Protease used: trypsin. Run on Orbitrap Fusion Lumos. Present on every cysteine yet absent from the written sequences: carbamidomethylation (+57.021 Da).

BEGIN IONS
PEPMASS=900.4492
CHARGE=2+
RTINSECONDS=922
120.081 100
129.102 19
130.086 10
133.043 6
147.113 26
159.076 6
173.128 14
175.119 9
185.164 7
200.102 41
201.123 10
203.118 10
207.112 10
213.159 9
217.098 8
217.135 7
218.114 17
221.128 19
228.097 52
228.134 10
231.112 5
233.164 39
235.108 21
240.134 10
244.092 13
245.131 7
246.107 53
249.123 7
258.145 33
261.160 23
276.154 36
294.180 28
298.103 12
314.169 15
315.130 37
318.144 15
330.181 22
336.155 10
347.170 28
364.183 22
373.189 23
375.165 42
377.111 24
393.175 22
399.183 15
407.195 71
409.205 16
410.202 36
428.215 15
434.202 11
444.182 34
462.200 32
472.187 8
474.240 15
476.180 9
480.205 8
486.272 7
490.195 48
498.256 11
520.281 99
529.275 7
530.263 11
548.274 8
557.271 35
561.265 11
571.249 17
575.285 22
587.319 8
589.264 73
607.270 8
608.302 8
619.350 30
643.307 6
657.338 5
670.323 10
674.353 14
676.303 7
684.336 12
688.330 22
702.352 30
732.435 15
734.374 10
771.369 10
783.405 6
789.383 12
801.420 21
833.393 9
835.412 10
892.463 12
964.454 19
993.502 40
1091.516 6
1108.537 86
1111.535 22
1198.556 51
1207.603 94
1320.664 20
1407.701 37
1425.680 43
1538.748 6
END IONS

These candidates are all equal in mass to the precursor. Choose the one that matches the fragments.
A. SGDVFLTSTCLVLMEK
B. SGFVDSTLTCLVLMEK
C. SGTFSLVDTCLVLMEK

Result: C, SGTFSLVDTCLVLMEK. Matched b and y ions stand at 8 for A, 8 for B and 15 for C.

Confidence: confident, 99%
Peaks accounted for: 120.081 -> F immonium; 129.102 -> y(1)-18; 130.086 -> y(1)-17; 133.043 -> C(cam) immonium; 147.113 -> y(1); 159.076 -> internal-GT; 173.128 -> internal-SL-28; 185.164 -> internal-LV-28; 201.123 -> internal-SL; 207.112 -> internal-FS-28; 213.159 -> internal-LV; 217.098 -> internal-FS-18; 217.135 -> internal-LM-28; 218.114 -> a(3); 221.128 -> internal-TF-28; 228.097 -> b(3)-18; 231.112 -> internal-TF-18; 235.108 -> internal-FS; 245.131 -> internal-LM; 246.107 -> b(3); 249.123 -> internal-TF; 258.145 -> y(2)-18; 276.154 -> y(2); 318.144 -> internal-TFS-18; 336.155 -> internal-TFS; 373.189 -> internal-CLV; 375.165 -> b(4)-18; 377.111 -> internal-DTC; 393.175 -> b(4); 407.195 -> y(3); 462.200 -> b(5)-18; 474.240 -> internal-TCLV; 476.180 -> internal-VDTC; 480.205 -> b(5); 486.272 -> internal-CLVL; 490.195 -> internal-DTCL; 520.281 -> y(4); 575.285 -> b(6)-18; 619.350 -> y(5); 674.353 -> b(7)-18; 732.435 -> y(6); 789.383 -> b(8)-18; 892.463 -> y(7); 993.502 -> y(8); 1091.516 -> y(9)-17; 1108.537 -> y(9); 1207.603 -> y(10); 1320.664 -> y(11); 1407.701 -> y(12)